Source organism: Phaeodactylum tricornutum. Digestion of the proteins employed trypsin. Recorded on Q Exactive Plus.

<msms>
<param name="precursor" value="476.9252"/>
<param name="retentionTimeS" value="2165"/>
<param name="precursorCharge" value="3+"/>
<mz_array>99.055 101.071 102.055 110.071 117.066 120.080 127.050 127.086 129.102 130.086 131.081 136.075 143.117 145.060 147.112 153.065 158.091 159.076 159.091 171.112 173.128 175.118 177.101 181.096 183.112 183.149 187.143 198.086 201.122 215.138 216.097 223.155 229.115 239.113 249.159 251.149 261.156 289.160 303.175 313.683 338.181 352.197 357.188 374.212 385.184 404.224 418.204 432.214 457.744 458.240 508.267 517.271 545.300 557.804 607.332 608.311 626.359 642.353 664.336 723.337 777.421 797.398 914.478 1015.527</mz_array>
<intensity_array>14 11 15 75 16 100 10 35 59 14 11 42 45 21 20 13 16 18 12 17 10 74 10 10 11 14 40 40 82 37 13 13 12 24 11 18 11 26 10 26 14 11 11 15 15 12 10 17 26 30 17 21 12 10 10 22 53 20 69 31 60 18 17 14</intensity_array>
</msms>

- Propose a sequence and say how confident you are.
  GSAVVTHLFVENR
Posterior probability: 99%

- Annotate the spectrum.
  y1 = 175.118, y2 = 289.160, y3 = 418.204, y4 = 517.271, y5 = 664.336, y6 = 777.421, y7 = 914.478, y7^2 = 457.744, y8 = 1015.527, y8^2 = 508.267, y9^2 = 557.804, y10^2 = 607.332, b2 = 145.060, b3 = 216.097, y1-17 = 158.091, b2-18 = 127.050, b3-18 = 198.086, b8-18^2 = 374.212, a2 = 117.066, internal SA-28 = 131.081, internal AV-28 = 143.117, internal SA = 159.076, internal AV = 171.112, internal VT-28 = 173.128, internal VT-18 = 183.112, internal VT = 201.122, internal HL-28 = 223.155, internal VE = 229.115, internal TH = 239.113, internal HL = 251.149, internal LF = 261.156, internal VTH = 338.181, internal THL = 352.197, immonium E = 102.055, immonium H = 110.071, immonium F = 120.080

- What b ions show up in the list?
  b2 and b3.